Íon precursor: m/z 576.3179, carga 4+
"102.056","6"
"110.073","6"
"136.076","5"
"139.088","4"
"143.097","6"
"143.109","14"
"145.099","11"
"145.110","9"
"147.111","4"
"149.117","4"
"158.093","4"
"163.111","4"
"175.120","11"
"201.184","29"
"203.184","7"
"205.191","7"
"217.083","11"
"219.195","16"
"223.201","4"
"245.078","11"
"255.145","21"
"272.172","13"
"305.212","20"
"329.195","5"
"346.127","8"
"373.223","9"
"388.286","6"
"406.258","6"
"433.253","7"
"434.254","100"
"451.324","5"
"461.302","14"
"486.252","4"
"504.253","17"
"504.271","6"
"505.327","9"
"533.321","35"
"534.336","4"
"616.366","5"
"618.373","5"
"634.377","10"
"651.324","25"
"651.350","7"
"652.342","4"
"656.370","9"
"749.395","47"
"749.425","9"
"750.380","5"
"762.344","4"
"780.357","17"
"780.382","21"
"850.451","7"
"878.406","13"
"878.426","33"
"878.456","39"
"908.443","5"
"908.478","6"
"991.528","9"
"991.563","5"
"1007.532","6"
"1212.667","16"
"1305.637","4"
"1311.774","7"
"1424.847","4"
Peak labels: 102.056: Imm-E | 158.093: y1-NH3 | 175.120: y1 | 217.083: internal TD | 245.078: internal DE | 255.145: y2-NH3 | 272.172: y2 | 305.212: tag ion | 346.127: internal TDE | 373.223: y3 | 406.258: a1 | 434.254: b1 | 486.252: y4-H2O | 504.253: y4 | 505.327: a2 | 533.321: b2 | 616.366: b3-H2O | 634.377: b3 | 651.324: y5 | 656.370: y8++ | 749.395: b4 | 780.382: y6 | 850.451: a5 | 878.456: b5 | 991.528: b6 | 1007.532: b12-NH3++ | 1212.667: y7 | 1424.847: y9
Top candidate: [iTRAQ8plex]-EVTDEIVK[iTRAQ8plex]EFMTPR, probability 0.99
Modifications: an iTRAQ 8-plex tag on the N-terminus and an iTRAQ 8-plex tag on K8 | Elemental formula: C88[13C]14H168N24[15N]2O31S | Monoisotopic mass: 2301.2500 Da | Error: -3.3 ppm | Intensity explained: 62% | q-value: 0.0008 | Source protein: Tryptophan--tRNA ligase, cytoplasmic (WARS1, A0ABI7XNA1) | Precursor neutral mass: 2301.242 Da | Residues whose order the peaks leave open: none

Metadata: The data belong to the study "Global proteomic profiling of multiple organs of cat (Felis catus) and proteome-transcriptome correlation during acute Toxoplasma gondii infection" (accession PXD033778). Species of origin: Felis catus. The sample: time: 7 days post-infection. Digestion protease: trypsin. Mass spectrometer: TripleTOF 5600.